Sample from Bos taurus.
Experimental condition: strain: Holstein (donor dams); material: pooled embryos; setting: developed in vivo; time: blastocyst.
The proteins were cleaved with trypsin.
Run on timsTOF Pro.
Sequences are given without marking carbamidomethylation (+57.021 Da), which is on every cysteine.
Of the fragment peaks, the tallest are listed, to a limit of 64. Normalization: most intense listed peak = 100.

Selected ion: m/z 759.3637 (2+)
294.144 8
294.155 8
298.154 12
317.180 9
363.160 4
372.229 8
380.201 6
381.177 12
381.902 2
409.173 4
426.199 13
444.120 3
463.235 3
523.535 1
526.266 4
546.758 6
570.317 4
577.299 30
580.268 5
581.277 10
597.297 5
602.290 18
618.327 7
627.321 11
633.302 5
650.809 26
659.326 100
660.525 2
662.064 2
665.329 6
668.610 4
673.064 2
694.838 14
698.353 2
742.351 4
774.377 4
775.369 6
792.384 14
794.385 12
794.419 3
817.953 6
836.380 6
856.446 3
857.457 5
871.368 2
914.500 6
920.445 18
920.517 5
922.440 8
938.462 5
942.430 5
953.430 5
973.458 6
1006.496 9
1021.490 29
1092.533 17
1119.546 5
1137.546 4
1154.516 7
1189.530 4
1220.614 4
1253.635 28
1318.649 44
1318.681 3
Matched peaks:
294.144: y2
317.180: y3-CH4SO
381.177: y3
409.173: b4-NH3
426.199: b4
546.758: y10(2+)
577.299: y5
580.268: b6-H2O
602.290: y11-NH3(2+)
627.321: y12-CH4SO(2+)
650.809: y12-NH3(2+)
659.326: y12(2+)
694.838: y13(2+)
774.377: y7-H2O
775.369: y7-NH3
792.384: y7
836.380: b8-H2O
856.446: y8-CH4SO
920.445: y8
1021.490: y9
1092.533: y10
1119.546: b11-H2O
1137.546: b11
1220.614: y11
1253.635: y12-CH4SO
Peptide candidates:
* EAPQATQQSPVSM[+15.9949]K | confident
PTMs: oxidation on M13 | Molecular formula: C62H104N18O24S | Monoisotopic mass: 1516.7192 Da | Intensity explained: 62% | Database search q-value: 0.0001 | Source protein: MYB binding protein 1a (MYBBP1A, E1BKX3) | Protein positions: 1172-1185 | Species: Bos taurus | Measured neutral mass: 1516.713 Da | Residues whose order the peaks leave open: Q8-S9, P10-V11, M13-K14